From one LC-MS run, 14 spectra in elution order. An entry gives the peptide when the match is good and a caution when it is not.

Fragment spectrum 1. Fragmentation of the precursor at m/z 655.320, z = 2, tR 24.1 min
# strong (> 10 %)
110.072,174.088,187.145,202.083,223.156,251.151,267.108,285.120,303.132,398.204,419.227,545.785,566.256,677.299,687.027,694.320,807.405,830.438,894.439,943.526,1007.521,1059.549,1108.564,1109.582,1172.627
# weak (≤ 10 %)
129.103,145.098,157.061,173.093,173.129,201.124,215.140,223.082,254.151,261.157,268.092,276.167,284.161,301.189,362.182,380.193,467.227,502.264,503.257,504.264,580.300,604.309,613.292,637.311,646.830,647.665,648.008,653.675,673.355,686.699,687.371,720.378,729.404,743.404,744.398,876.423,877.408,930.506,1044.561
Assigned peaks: y2 +NK 261.157 | y4 +GT 419.227 | y5 +M[+15.9949] 566.256 | y6 +Q 694.320 | y7 +L 807.405 | y8 +S 894.439 | y9 +I 1007.521 | y9++ 504.264 | y10 +T 1108.564 | b2 +NS 202.083 | b3 +T 303.132 | b7 744.398 | y1-H2O 129.103 | y5-CH4SO 502.264 | y6-NH3 677.299 | y7-CH4SO 743.404 | y8-CH4SO 830.438 | y8-H2O 876.423 | y8-NH3 877.408 | y9-CH4SO 943.526 | y10-H2O++ 545.785 | b3-H2O 285.120 | b4-H2O 398.204 | a2 174.088 | int(IS-CO) 173.129 | int(TI-CO) 187.145 | int(IS) 201.124 | int(TI) 215.140
Ranking: {"NSTISLQM[+15.9949]GTNK": "very likely"}
Molecular formula: C52H92N16O21S
Monoisotopic mass: 1308.6344 Da
Backbone bonds with an ion: 8 of 11
Protein's organism: Homo sapiens

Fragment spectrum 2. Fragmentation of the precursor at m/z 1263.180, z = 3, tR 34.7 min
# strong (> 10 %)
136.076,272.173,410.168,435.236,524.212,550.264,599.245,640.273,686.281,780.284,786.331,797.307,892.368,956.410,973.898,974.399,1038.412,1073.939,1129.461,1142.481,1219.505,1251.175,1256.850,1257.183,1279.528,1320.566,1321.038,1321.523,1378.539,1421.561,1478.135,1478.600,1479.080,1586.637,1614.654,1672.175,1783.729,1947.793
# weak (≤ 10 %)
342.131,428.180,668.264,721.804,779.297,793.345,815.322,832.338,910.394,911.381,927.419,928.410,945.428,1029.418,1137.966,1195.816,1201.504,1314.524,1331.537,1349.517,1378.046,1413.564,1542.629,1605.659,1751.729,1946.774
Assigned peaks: y2 +PR 272.173 | y3 +Y 435.236 | y4 +D 550.264 | y6 +QD 793.345 | y7 +Y 956.410 | y9 +GE 1142.481 | y10 +H 1279.528 | y10++ 640.273 | y11++ +Y 721.804 | y12++ +E 786.331 | y14 +PD 1783.729 | y14++ 892.368 | y15 +Y 1946.774 | y15++ 973.898 | y16++ +E 1038.412 | y17++ +A 1073.939 | y18++ +Q 1137.966 | y19++ +Y 1219.505 | y22++ +DSD 1378.046 | y23++ +S 1421.561 | y25++ +EI 1542.629 | y27++ +GS 1614.654 | b9 832.338 | b10 +I 945.428 | y16-H2O++ 1029.418 | y27-H2O++ 1605.659 | b5-NH3 428.180 | b7-NH3 599.245 | b8-NH3 686.281 | b9-NH3 815.322 | b10-H2O 927.419 | b10-NH3 928.410 | b14-H2O 1331.537 | b24-NH3++ 1314.524 | precursor-H2O+++ 1256.850 | precursor-NH3+++ 1257.183 | int(PDE) 342.131 | immonium Y 136.076 | y15++ M+1 974.399 | y22++ M+1 1378.539 | y15 M+1 1947.793
Ranking: {"QGTGTNGSEISDSDYQAEYPDEYHGEYQDDYPR via the M+1 peak": "very likely"}
Molecular formula: C160H220N42O66
Monoisotopic mass: 3785.5150 Da
Backbone bonds with an ion: 20 of 32
Protein's organism: Homo sapiens

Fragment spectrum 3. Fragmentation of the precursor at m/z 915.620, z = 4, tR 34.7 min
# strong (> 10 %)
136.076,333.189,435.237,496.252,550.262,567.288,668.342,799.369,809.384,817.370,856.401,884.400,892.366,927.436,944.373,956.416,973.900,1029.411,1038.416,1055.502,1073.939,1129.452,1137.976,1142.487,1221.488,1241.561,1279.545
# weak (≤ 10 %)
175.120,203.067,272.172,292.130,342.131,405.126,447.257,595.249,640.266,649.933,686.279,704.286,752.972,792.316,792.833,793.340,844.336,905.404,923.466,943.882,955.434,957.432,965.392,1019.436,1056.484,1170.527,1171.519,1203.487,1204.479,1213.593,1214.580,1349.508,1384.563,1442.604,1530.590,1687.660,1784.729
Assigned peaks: y1 +R 175.120 | y2 +P 272.172 | y3 +Y 435.237 | y4 +D 550.262 | y6 +QD 793.340 | y7 +Y 956.416 | y9 +GE 1142.487 | y10 +H 1279.545 | y10++ 640.266 | y11 +Y 1442.604 | y14++ +PDE 892.366 | y14+++ 595.249 | y15++ +Y 973.900 | y16++ +E 1038.416 | y17++ +A 1073.939 | y18++ +Q 1137.976 | b8 704.286 | b9 +I 817.370 | b11 +SD 1019.436 | b13 +SD 1221.488 | b14 +Y 1384.563 | y15-NH3++ 965.392 | y16-H2O++ 1029.411 | y18-NH3++ 1129.452 | b8-H2O 686.279 | b9-H2O 799.369 | b13-H2O 1203.487 | b13-NH3 1204.479 | int(SD) 203.067 | int(YQ) 292.130 | int(PDE) 342.131 | int(SDSD) 405.126 | immonium Y 136.076
Ranking: {"GTGTNGSEISDSDYQAEYPDEYHGEYQDDYPR via the M+1 peak": "likely", "GTGTNGSEISDSDYQ[+0.9840]AEYPDEYHGEYQDDYPR": "long shot"}
Protein's organism: Homo sapiens

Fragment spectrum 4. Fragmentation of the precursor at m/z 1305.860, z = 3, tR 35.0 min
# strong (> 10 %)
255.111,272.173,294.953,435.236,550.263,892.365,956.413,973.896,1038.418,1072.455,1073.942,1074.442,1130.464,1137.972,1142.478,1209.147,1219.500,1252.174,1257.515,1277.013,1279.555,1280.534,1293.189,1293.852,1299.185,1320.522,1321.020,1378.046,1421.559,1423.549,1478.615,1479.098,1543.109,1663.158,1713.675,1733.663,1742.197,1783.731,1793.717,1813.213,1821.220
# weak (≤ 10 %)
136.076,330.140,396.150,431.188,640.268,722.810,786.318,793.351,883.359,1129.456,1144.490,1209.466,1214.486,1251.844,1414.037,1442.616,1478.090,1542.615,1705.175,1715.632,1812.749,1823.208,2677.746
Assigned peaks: y2 +PR 272.173 | y3 +Y 435.236 | y4 +D 550.263 | y6 +QD 793.351 | y7 +Y 956.413 | y9 +GE 1142.478 | y10 +H 1279.555 | y10++ 640.268 | y11 +Y 1442.616 | y12++ +E 786.318 | y14 +PD 1783.731 | y14++ 892.365 | y15++ +Y 973.896 | y16++ +E 1038.418 | y17++ +A 1073.942 | y18++ +Q 1137.972 | y19++ +Y 1219.500 | y20++ +D 1277.013 | y21++ +S 1320.522 | y22++ +D 1378.046 | y23++ +S 1421.559 | y24++ +I 1478.090 | y25++ +E 1542.615 | b15 1478.615 | y14-H2O++ 883.359 | y18-NH3++ 1129.456 | y28-NH3++ 1663.158 | y29-NH3++ 1713.675 | y30-NH3++ 1742.197 | y32-NH3++ 1821.220 | b12-NH3 1144.490 | int(GTNG) 330.140 | immonium Y 136.076 | y17++ M+1 1074.442 | y21++ M+1 1321.020 | y25++ M+1 1543.109
Ranking: {"[+42.0106]-SQGTGTNGSEISDSDYQAEYPDEYHGEYQDDYPR": "near certain"}
Molecular formula: C165H227N43O69
Monoisotopic mass: 3914.5576 Da
Backbone bonds with an ion: 21 of 33
Protein's organism: Homo sapiens

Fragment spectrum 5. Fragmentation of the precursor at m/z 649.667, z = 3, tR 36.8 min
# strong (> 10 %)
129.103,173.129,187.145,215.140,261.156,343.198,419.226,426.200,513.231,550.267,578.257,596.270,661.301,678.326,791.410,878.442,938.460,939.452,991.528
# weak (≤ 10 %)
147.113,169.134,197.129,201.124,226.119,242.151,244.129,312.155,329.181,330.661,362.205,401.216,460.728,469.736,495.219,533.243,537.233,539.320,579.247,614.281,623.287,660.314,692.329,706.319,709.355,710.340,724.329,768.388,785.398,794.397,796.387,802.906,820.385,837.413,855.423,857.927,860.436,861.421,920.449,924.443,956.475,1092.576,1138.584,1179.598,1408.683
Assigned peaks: y1 +K 147.113 | y2 +N 261.156 | y3 +T 362.205 | y4 +G 419.226 | y5 +M 550.267 | y6 +Q 678.326 | y7 +L 791.410 | y8 +S 878.442 | y9 +I 991.528 | y10 +T 1092.576 | y11 +S 1179.598 | y13 +DN 1408.683 | y15++ +PV 802.906 | b2 +TL 215.140 | b3 +Q 343.198 | b5 +PV 539.320 | b7 +DN 768.388 | b8 +S 855.423 | b9 +T 956.475 | y1-H2O 129.103 | y2-NH3 244.129 | y4-H2O 401.216 | y5-NH3 533.243 | y6-H2O 660.314 | y6-NH3 661.301 | y6-H2O++ 330.661 | y8-H2O 860.436 | y8-NH3 861.421 | y15-NH3++ 794.397 | y16-H2O++ 857.927 | b2-H2O 197.129 | b8-H2O 837.413 | b9-H2O 938.460 | b9-NH3 939.452 | b11-H2O 1138.584 | a2 187.145 | int(IS-CO) 173.129 | int(IS) 201.124 | int(QP) 226.119 | int(LQ) 242.151 | int(PVD) 312.155 | int(SLQ) 329.181 | int(PVDN) 426.200 | int(PVDNS) 513.231 | int(PVDNST) 614.281
Ranking: {"TLQPVDNSTISLQMGTNK": "near certain"}
Molecular formula: C81H139N23O30S
Monoisotopic mass: 1945.9779 Da
Backbone bonds with an ion: 14 of 17
Protein's organism: Homo sapiens

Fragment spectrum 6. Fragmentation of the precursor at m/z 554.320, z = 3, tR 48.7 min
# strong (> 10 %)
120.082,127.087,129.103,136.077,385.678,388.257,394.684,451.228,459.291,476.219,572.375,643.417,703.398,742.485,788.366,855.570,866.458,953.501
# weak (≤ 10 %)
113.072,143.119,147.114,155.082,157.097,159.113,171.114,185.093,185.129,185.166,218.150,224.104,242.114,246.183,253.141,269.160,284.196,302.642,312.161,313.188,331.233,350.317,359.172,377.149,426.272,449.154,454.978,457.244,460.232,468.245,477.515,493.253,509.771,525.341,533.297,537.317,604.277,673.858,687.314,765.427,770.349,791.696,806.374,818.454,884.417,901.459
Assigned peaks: y1 +K 147.114 | y2 +A 218.150 | y3 +L 331.233 | y4 +G 388.257 | y5 +A 459.291 | y6 +L 572.375 | y7 +A 643.417 | y8 +V 742.485 | y9 +L 855.570 | b3 +M[+15.9949]TQ 377.149 | b4 +V 476.219 | b5 +Q 604.277 | b7 +TT 806.374 | y1-H2O 129.103 | b2-CH4SO 185.093 | b6-H2O 687.314 | b7-H2O 788.366 | int(VA-CO) 143.119 | int(VA) 171.114 | int(AL) 185.129 | int(LVA) 284.196 | int(ALAG) 313.188 | int(TQVQ) 457.244
Ranking: {"M[+15.9949]TQVQTTLVALAGLAK": "very likely"}
Molecular formula: C72H129N19O23S
Monoisotopic mass: 1659.9229 Da
Backbone bonds with an ion: 12 of 15
Protein's organism: Homo sapiens

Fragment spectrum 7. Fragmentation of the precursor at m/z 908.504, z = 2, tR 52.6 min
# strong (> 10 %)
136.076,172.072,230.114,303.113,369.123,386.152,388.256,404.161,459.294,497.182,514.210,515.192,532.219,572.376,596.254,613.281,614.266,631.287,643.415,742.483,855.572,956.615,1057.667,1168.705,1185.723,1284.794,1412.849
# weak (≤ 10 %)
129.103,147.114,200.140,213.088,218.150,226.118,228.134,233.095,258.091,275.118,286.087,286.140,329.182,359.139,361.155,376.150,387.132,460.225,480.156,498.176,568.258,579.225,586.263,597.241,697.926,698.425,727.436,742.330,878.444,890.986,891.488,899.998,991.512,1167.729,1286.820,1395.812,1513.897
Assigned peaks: y1 +K 147.114 | y2 +A 218.150 | y4 +GL 388.256 | y5 +A 459.294 | y6 +L 572.376 | y7 +A 643.415 | y8 +V 742.483 | y9 +L 855.572 | y10 +T 956.615 | y11 +T 1057.667 | y12 +Q 1185.723 | y13 +V 1284.794 | y14 +Q 1412.849 | y15 +T 1513.897 | b2 +GN 172.072 | b3 +M 303.113 | b4 +T 404.161 | b5 +Q 532.219 | b6 +V 631.287 | y1-H2O 129.103 | y2-H2O 200.140 | y12-NH3 1168.705 | y14-NH3 1395.812 | y14-H2O++ 697.926 | b3-NH3 286.087 | b4-H2O 386.152 | b4-NH3 387.132 | b5-H2O 514.210 | b5-NH3 515.192 | b6-H2O 613.281 | b6-NH3 614.266 | a3 275.118 | precursor-NH3++ 899.998 | int(QV) 228.134 | int(TQ) 230.114 | int(MT) 233.095 | int(TQV) 329.182 | int(MTQ) 361.155 | int(MTQV) 460.225
Ranking: {"GNMTQVQTTLVALAGLAK": "near certain"}
Molecular formula: C78H138N22O25S
Monoisotopic mass: 1814.9924 Da
Backbone bonds with an ion: 15 of 17
Protein's organism: Homo sapiens

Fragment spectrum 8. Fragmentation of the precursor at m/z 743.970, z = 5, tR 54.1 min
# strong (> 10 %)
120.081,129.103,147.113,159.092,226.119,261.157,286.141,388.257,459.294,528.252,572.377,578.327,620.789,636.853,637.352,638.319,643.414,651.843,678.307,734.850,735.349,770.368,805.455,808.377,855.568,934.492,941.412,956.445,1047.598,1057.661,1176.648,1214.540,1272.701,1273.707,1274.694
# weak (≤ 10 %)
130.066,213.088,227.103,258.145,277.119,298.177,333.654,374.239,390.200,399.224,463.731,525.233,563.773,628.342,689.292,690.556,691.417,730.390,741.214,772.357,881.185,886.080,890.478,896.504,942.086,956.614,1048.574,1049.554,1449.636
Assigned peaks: y1 +K 147.113 | y4 +GLA 388.257 | y5 +A 459.294 | y6 +L 572.377 | y7 +A 643.414 | y9 +LV 855.568 | y10 +T 956.614 | y11 +T 1057.661 | y1-H2O 129.103 | int(IFE) 390.200 | immonium F 120.081
Ranking: {"[+42.0106]-GMKPHDIFEANDLFENGNMTQVQTTLVALAGLAK": "toss-up"}

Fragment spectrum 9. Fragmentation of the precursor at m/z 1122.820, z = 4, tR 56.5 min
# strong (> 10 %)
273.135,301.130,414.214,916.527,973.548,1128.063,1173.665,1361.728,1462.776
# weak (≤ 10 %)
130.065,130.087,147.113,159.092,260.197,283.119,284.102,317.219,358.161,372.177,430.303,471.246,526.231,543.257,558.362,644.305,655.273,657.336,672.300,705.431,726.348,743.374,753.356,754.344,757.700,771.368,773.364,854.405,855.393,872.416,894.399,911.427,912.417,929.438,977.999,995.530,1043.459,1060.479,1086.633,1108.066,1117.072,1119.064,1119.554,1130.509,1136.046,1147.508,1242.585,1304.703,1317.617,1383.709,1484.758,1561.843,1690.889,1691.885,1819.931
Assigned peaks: y1 +K 147.113 | y2 +L 260.197 | y3 +G 317.219 | y4 +L 430.303 | y5 +Q 558.362 | y6 +F 705.431 | y8 +PN 916.527 | y9 +G 973.548 | y10 +I 1086.633 | y11 +S 1173.665 | y12 +M 1304.703 | y13 +G 1361.728 | y14 +T 1462.776 | y15 +V 1561.843 | y16 +E 1690.889 | y17 +E 1819.931 | y20++ +NWI 1117.072 | y1-NH3 130.087 | y20-H2O++ 1108.066 | b19-H2O++ 1119.554 | int(EDL) 358.161 | int(IEE) 372.177 | int(NWI) 414.214 | int(IEEV) 471.246 | int(NWIE) 543.257 | int(PNFQLG) 657.336 | immonium W 159.092 | y16 M+1 1691.885
Ranking: {"EVKN[+0.9840]KIASKYDHQAEEDLRNWIEEVTGMSIGPNFQLGLK": "long shot", "EVKNKIASKYDHQ[+0.9840]AEEDLRNWIEEVTGMSIGPNFQLGLK": "long shot", "EVKNKIASKYDHQAEEDLRN[+0.9840]WIEEVTGMSIGPNFQLGLK": "long shot", "EVKNKIASKYDHQAEEDLRNWIEEVTGMSIGPNFQLGLK via the M+1 peak": "long shot"}
Protein's organism: Homo sapiens

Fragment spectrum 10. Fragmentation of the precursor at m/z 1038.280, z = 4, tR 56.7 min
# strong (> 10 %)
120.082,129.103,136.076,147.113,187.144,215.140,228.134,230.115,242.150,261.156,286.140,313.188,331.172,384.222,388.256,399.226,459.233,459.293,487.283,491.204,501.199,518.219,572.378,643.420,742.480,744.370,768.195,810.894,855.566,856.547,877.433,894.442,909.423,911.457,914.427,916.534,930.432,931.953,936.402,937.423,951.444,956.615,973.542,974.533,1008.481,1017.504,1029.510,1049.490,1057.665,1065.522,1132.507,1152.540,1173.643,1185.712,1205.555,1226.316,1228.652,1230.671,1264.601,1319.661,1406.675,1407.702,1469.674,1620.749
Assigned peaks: y1 +K 147.113 | y4 +GLA 388.256 | y5 +A 459.293 | y6 +L 572.378 | y7 +A 643.420 | y8 +V 742.480 | y9 +L 855.566 | y10 +T 956.615 | y11 +T 1057.665 | y12 +Q 1185.712 | b2 +IQ 242.150 | b3 +A 313.188 | y1-H2O 129.103 | immonium F 120.082 | immonium Y 136.076
Ranking: {"IQAYGMKPHDIFEANDLFENGNMTQVQTTLVALAGLAK via the M+1 peak": "likely", "IQAYGMKPHDIFEANDLFEN[+0.9840]GNMTQVQTTLVALAGLAK": "long shot"}
Protein's organism: Homo sapiens

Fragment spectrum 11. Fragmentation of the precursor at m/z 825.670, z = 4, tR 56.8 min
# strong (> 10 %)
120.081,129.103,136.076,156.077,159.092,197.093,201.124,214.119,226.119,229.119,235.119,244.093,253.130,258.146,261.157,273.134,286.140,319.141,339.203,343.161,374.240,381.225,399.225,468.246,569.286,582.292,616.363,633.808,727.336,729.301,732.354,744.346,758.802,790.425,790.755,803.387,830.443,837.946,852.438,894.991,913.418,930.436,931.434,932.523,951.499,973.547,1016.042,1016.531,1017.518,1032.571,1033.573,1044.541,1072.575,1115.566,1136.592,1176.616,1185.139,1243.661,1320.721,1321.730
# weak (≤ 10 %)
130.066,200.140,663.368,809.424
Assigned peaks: y1 +H 156.077 | y2 +P 253.130 | y3 +K 381.225 | y5 +GM 569.286 | y6 +Y 732.354 | y7 +A 803.387 | y8 +Q 931.434 | y9 +I 1044.541 | y10 +A 1115.566 | y11 +K 1243.661 | y14++ +NFI 809.424 | y15++ +G 837.946 | y17++ +NI 951.499 | y18++ +E 1016.042 | y19++ +L 1072.575 | y20++ +Q 1136.592 | y21++ +P 1185.139 | y21+++ 790.425 | y22+++ +W 852.438 | b2 +VN 214.119 | b3 +E 343.161 | b7 744.346 | b8 +W 930.436 | y2-H2O 235.119 | y21-NH3++ 1176.616 | b2-NH3 197.093 | b7-NH3 727.336 | b8-NH3 913.418 | int(KA) 200.140 | int(SL) 201.124 | int(PQ) 226.119 | int(NE) 244.093 | int(GNF) 319.141 | int(PQL) 339.203 | int(PQLE) 468.246 | int(PQLEN) 582.292 | immonium F 120.081 | immonium Y 136.076 | immonium W 159.092 | y21+++ M+1 790.755
Ranking: {"VNESSLNWPQLENIGNFIKAIQAYGMKPH via the M+1 peak": "likely", "VNESSLNWPQ[+0.9840]LENIGNFIKAIQAYGMKPH": "long shot"}
Protein's organism: Homo sapiens

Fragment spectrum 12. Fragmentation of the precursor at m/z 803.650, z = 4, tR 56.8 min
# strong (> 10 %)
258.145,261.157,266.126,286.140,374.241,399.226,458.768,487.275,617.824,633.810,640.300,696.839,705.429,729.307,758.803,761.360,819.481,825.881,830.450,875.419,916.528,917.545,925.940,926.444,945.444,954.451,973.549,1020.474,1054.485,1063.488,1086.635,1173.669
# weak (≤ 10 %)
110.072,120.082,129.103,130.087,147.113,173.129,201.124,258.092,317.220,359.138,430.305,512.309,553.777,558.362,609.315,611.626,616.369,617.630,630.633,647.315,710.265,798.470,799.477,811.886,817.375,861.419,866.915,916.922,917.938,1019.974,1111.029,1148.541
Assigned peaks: y1 +K 147.113 | y3 +GL 317.220 | y4 +L 430.305 | y5 +Q 558.362 | y6 +F 705.429 | y7 +N 819.481 | y8 +P 916.528 | y8++ 458.768 | y9 +G 973.549 | y9++ 487.275 | y10 +I 1086.635 | y11 +S 1173.669 | b2 +HQ 266.126 | b10++ 640.300 | b11++ +I 696.839 | b12++ +E 761.360 | b13++ +E 825.881 | b14++ +V 875.419 | b15++ +T 925.940 | b15+++ 617.630 | b16++ +G 954.451 | b17++ +M 1019.974 | b18++ +S 1063.488 | b20++ +IG 1148.541 | y1-H2O 129.103 | y1-NH3 130.087 | b13-NH3++ 817.375 | b16-H2O++ 945.444 | b18-H2O++ 1054.485 | b19-H2O++ 1111.029 | int(VT-CO) 173.129 | int(VT) 201.124 | int(VTG) 258.145 | immonium H 110.072 | immonium F 120.082 | b15++ M+1 926.444 | b17++ M+1 1020.474
Ranking: {"HQAEEDLRNWIEEVTGMSIGPNFQLGLK": "near certain"}
Molecular formula: C141H219N39O45S
Monoisotopic mass: 3210.5768 Da
Backbone bonds with an ion: 18 of 27
Protein's organism: Homo sapiens

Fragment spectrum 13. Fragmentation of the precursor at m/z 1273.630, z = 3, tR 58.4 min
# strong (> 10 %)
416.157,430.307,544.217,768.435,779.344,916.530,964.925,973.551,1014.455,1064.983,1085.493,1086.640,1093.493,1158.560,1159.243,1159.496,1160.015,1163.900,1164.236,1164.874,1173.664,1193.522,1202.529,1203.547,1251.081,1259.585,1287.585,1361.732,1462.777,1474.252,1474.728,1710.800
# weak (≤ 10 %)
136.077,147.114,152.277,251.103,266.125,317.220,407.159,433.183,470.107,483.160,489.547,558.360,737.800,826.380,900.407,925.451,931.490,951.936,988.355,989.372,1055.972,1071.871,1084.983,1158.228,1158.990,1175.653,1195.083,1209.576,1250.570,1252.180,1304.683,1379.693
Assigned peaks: y1 +K 147.114 | y3 +GL 317.220 | y4 +L 430.307 | y5 +Q 558.360 | y8 +PNF 916.530 | y9 +G 973.551 | y10 +I 1086.640 | y11 +S 1173.664 | y12 +M 1304.683 | y13 +G 1361.732 | y14 +T 1462.777 | y30+++ 1163.900 | b10 1202.529 | b17++ 1064.983 | b17-H2O++ 1055.972 | int(YDH) 416.157 | int(YDHQ) 544.217 | immonium Y 136.077 | y30+++ M+1 1164.236
Ranking: {"[+43.0058]-ASKYDHQAEEDLRNWIEEVTGMSIGPNFQLGLK": "very likely"}
Molecular formula: C167H256N46O55S
Monoisotopic mass: 3817.8370 Da
Backbone bonds with an ion: 14 of 32
Protein's organism: Homo sapiens

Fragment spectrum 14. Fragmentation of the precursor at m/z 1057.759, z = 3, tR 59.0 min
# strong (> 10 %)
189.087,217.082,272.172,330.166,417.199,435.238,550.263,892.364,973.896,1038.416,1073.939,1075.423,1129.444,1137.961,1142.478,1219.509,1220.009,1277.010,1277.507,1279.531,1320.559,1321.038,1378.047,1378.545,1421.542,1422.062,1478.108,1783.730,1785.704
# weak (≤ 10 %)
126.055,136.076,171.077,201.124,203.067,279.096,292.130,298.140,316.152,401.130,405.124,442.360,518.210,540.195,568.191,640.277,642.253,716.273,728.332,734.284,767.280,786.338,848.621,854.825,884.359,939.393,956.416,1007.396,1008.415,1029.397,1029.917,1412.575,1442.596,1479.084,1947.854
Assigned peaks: y2 +PR 272.172 | y3 +Y 435.238 | y4 +D 550.263 | y7 +YQD 956.416 | y9 +GE 1142.478 | y10 +H 1279.531 | y10++ 640.277 | y11 +Y 1442.596 | y12++ +E 786.338 | y14 +PD 1783.730 | y14++ 892.364 | y15++ +Y 973.896 | y16++ +E 1038.416 | y17++ +A 1073.939 | y18++ +Q 1137.961 | y19++ +Y 1219.509 | y20++ +D 1277.010 | y22++ +DS 1378.047 | y23++ +S 1421.542 | y24++ +I 1478.108 | b2 +SE 217.082 | b3 +I 330.166 | b4 +S 417.199 | b7 +DSD 734.284 | y7-NH3 939.393 | y16-H2O++ 1029.397 | y16-NH3++ 1029.917 | y18-NH3++ 1129.444 | y23-H2O++ 1412.575 | b7-H2O 716.273 | b9-H2O 1007.396 | a2 189.087 | int(IS) 201.124 | int(SD) 203.067 | int(DY) 279.096 | int(YQ) 292.130 | int(ISD-H2O) 298.140 | int(ISD) 316.152 | int(SDSD) 405.124 | int(PDEYH) 642.253 | immonium Y 136.076 | y19++ M+1 1220.009 | y22++ M+1 1378.545
Ranking: {"SEISDSDYQAEYPDEYHGEYQDDYPR": "near certain"}
Molecular formula: C137H183N33O55
Monoisotopic mass: 3170.2537 Da
Backbone bonds with an ion: 18 of 25
Protein's organism: Homo sapiens

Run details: The sample originates from Homo sapiens. Fragment ions were generated by HCD.